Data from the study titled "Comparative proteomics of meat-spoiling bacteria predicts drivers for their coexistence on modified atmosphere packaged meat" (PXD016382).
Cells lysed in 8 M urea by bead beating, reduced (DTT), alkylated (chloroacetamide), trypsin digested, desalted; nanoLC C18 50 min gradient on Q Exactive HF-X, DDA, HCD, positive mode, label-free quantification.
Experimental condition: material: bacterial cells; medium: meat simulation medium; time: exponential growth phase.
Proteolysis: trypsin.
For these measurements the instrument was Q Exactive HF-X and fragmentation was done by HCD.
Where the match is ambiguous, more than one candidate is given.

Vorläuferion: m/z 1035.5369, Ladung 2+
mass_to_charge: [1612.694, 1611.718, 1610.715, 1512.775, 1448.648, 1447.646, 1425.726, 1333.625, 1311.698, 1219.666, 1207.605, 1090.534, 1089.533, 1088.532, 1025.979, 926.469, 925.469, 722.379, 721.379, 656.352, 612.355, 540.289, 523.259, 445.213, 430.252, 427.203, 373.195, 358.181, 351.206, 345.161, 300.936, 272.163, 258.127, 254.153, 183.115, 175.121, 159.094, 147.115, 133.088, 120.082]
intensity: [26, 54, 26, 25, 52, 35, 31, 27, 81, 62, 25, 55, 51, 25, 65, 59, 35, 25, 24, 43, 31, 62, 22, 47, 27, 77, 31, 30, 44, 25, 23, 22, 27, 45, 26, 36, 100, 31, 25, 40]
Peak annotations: 147.115 (y1) | 612.355 (y5) | 1311.698 (y11) | 656.352 (y11²⁺) | 1512.775 (y13) | 358.181 (b3) | 445.213 (b4) | 427.203 (b4-H2O) | 540.289 (b5-H2O) | 183.115 (a2) | 373.195 (int. PFQ) | 120.082 (imm F)
Peptide call: [-17.0265]-QVFSISNPFQNNVTVQHK
Confidence in the match: 0.90
Calculated mass: 2069.0330 Da; Precursor mass error: +12.7 ppm; Explained intensity: 33%; Cleavages seen: 6 of 17; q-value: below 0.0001; Order not shown by the fragments: Q1-F3, S6-N7, P8-V13, T14-H17
Probable second peptide in the scan: ISAWYDNEYGFTSNMIR (2+), giving 175.121 (y1) | 272.163 (b3) | 721.379 (y6) | 925.469 (y8) | 1088.532 (y9)